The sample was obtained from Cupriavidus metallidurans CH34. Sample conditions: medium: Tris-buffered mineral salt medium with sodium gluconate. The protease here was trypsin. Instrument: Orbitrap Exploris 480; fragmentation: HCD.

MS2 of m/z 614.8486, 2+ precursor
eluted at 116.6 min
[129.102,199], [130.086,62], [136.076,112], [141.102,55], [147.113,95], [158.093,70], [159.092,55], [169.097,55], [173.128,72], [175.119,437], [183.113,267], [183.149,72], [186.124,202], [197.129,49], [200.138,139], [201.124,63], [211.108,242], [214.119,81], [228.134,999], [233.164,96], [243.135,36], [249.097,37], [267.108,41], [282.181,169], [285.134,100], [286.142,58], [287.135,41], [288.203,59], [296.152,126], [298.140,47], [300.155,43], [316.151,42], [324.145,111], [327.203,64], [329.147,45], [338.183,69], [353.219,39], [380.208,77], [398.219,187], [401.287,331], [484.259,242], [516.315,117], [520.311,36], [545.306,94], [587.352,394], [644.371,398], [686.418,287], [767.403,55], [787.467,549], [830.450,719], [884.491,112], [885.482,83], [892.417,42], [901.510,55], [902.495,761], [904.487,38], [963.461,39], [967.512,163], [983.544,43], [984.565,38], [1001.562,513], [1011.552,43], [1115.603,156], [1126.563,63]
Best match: LNVN[+0.9840]TVADLLR, almost certain, 99%
Mods: deamidation on N4 | Calculated monoisotopic mass: 1227.6823 Da | Precursor error: +0.3 ppm | Intensity explained: 61% | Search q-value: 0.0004 | Taxon: Cupriavidus metallidurans
Annotation: [(175.119, "y1+"), (288.203, "y2+"), (401.287, "y3+"), (516.315, "y4+"), (587.352, "y5+"), (686.418, "y6+"), (787.467, "y7+"), (902.495, "y8+"), (1001.562, "y9+"), (1115.603, "y10+"), (228.134, "b2+"), (327.203, "b3+"), (158.093, "y1-NH3+"), (884.491, "y8-H2O+"), (983.544, "y9-H2O+"), (211.108, "b2-NH3+"), (200.138, "a2+"), (173.128, "internal TV-CO"), (183.113, "internal TV-H2O"), (186.124, "internal NV-CO"), (201.124, "internal TV"), (214.119, "internal NV"), (286.142, "internal VAD"), (298.140, "internal VN[+0.9840]T-H2O"), (300.155, "internal ADL"), (316.151, "internal VN[+0.9840]T"), (329.147, "internal NVN[+0.9840]")]